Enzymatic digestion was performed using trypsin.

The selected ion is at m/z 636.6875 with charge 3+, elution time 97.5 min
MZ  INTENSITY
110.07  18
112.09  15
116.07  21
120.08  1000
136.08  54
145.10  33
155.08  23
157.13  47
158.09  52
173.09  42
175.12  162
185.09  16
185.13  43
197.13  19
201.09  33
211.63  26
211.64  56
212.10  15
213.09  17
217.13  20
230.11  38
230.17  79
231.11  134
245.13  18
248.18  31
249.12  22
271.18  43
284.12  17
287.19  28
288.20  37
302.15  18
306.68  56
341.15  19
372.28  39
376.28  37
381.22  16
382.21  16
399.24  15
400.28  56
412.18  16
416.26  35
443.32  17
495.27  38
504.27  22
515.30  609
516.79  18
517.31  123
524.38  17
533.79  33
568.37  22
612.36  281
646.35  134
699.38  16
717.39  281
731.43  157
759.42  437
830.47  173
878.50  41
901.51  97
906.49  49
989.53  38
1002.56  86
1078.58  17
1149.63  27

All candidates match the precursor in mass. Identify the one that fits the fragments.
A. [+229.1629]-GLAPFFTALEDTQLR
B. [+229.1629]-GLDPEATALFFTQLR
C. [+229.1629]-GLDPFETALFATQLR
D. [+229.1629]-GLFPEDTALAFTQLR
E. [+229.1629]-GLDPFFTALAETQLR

(E)
Tally of matched b and y ions: 7 for A, 8 for B, 11 for C, 7 for D and 17 for E.

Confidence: 99%
Fragment ions: [(112.09, "R-NH3 immonium"), (120.08, "F immonium"), (145.10, "int. TA-CO"), (155.08, "int. TA-H2O"), (157.13, "int. AL-CO"), (158.09, "y1-NH3+"), (173.09, "int. TA"), (175.12, "y1+"), (185.09, "int. DP-CO"), (185.13, "int. AL"), (201.09, "int. AE"), (212.10, "int. TQ-H2O"), (213.09, "int. DP"), (217.13, "int. PF-CO"), (230.11, "int. TQ"), (230.17, "cleaved tag"), (231.11, "int. FT-H2O"), (245.13, "int. PF"), (249.12, "int. FT"), (271.18, "y2-NH3+"), (287.19, "b1+"), (288.20, "y2+"), (372.28, "a2+"), (399.24, "y3-NH3+"), (400.28, "b2+"), (416.26, "y3+"), (515.30, "b3+"), (517.31, "y4+"), (612.36, "b4+"), (646.35, "y5+"), (699.38, "y6-H2O+"), (717.39, "y6+"), (731.43, "a5+"), (759.42, "b5+"), (830.47, "y7+"), (878.50, "a6+"), (901.51, "y8+"), (906.49, "b6+"), (989.53, "b7-H2O+"), (1002.56, "y9+"), (1078.58, "b8+"), (1149.63, "y10+")]